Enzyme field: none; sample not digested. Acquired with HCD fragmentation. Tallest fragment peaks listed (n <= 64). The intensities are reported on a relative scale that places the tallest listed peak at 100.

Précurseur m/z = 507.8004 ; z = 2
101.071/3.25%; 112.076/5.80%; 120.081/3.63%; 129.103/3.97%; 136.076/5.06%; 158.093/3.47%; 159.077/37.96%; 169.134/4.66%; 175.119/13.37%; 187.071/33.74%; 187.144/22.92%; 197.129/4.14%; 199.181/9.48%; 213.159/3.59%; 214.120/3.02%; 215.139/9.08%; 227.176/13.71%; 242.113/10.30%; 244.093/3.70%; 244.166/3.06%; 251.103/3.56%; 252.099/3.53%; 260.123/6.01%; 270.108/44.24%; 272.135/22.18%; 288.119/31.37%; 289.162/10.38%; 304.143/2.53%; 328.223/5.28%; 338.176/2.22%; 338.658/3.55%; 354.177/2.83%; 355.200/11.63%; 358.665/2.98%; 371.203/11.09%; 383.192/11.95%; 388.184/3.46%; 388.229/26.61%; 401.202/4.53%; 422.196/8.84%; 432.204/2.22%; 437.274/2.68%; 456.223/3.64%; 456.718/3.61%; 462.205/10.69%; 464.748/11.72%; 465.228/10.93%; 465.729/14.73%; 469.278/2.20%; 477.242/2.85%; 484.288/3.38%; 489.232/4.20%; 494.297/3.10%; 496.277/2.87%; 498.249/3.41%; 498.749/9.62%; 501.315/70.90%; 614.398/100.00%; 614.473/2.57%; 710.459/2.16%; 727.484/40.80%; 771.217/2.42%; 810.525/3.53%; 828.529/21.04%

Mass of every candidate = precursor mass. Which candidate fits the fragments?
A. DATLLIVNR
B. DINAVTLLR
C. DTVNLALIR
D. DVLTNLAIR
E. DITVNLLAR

A
Matching the b and y ions to the spectrum gives 10 for A, 1 for B, 1 for C, 1 for D and 1 for E.

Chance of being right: 99%
Peak assignments: 158.093 y_1-NH3; 159.077 a_2; 175.119 y_1; 187.071 b_2; 187.144 internal TL-CO; 197.129 internal TL-H2O; 199.181 internal LL-CO; 213.159 internal IV; 214.120 internal VN; 215.139 internal TL; 227.176 internal LL; 260.123 a_3; 270.108 b_3-H2O; 272.135 y_2-NH3; 288.119 b_3; 289.162 y_2; 328.223 internal TLL; 371.203 y_3-NH3; 383.192 b_4-H2O; 388.229 y_3; 401.202 b_4; 484.288 y_4-NH3; 496.277 b_5-H2O; 501.315 y_4; 614.398 y_5; 710.459 y_6-NH3; 727.484 y_6; 810.525 y_7-H2O; 828.529 y_7